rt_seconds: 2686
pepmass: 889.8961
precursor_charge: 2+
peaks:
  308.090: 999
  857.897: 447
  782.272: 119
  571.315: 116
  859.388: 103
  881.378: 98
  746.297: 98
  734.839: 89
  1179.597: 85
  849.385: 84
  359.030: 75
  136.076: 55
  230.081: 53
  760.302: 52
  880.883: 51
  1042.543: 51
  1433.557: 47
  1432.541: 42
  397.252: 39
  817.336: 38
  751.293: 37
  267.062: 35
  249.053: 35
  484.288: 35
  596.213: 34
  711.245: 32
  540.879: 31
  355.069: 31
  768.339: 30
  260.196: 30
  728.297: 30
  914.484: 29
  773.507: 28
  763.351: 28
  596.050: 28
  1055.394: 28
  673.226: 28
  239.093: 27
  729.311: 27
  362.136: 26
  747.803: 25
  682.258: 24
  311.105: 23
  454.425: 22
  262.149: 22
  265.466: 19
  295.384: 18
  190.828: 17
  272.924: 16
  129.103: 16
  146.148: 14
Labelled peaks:
129.103: y1-H2O
136.076: immonium Y
260.196: y2
311.105: b2
397.252: y3
484.288: y4
571.315: y5
596.213: b9-NH3++
734.839: y12++
751.293: b12-H2O++
760.302: b12++
880.883: parent-H2O++
881.378: parent-NH3++
914.484: y8
1042.543: y9
1179.597: y10
Leading candidate: YM(ox)C(cam)EHQETISSHLK (confidence 0.99)
Matched intensity: 24%; Backbone bonds with an ion: 8 of 13; Protein: Albumin (ALB, P49065); Position in protein: 287-300; Order taken from the database: Y1-M2, C3-E4, E7-I9, L13-K14

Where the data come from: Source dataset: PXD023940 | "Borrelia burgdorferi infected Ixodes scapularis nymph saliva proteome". The study identifies saliva proteins secreted by Ixodes scapularis nymph ticks, uninfected or infected with Borrelia burgdorferi, to find candidates linked to Lyme disease transmission. Saliva was collected non-invasively from unfed nymphs, from nymphs fed on rabbits every 12 h through 72 h, and from replete-fed nymphs. Each time point was analysed by LC-MS/MS in triplicate. Sample conditions: organism: Ixodes scapularis; material: saliva. Digest: trypsin. Analysis was carried out on Q Exactive.